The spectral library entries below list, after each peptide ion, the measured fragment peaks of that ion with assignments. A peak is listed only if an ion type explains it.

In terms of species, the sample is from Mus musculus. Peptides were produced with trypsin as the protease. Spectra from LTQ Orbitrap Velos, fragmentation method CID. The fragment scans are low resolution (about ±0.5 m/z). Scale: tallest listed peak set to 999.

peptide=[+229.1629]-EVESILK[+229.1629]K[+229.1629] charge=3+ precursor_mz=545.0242
331.3 260 a1
376.4 446 y1
377.3 151 y1 iso1
458.2 224 b2
480.5 129 y4(2+)
523.9 633 y5(2+)
539.1 863 prec-18(3+)
587.4 226 b3
588.4 352 y6(2+)
638.1 999 y7(2+)
674.4 199 b4
733.7 93 y2
787.5 95 b5
900.5 97 b6
P(correct): 0.99